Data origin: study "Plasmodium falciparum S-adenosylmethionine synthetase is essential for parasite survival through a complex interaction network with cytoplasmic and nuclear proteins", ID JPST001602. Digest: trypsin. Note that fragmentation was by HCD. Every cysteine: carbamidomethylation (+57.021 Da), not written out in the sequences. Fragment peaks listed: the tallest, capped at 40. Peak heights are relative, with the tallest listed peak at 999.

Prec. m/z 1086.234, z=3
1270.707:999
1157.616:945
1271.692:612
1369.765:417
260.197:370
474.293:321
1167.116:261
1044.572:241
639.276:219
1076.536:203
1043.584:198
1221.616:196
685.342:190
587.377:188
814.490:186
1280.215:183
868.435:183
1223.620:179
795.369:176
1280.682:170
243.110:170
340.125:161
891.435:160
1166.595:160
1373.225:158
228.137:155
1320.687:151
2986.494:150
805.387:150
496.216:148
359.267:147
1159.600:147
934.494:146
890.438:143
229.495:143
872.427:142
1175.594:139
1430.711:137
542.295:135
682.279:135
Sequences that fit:
  GVQNNADLLYDVDKDNLVINNDNLIDVLK (strong, 90%)
Chemical formula: C141H230N38O50; Bonds covered: 10 of 28; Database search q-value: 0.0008; Observed mass: 3255.680 Da; Residues the ladder does not order: G1-L9, Y10-L17, N21-D22, N23-L24, L28-K29
Explained peaks:
228.137 → int(VQ)
243.110 → int(QN)
260.197 → y2
359.267 → y3
474.293 → y4
496.216 → b5-17
587.377 → y5
682.279 → b7-17
795.369 → b8-17
814.490 → y7
1043.584 → y9
1157.616 → y10
1166.595 → y20^2+
1270.707 → y11
1369.765 → y12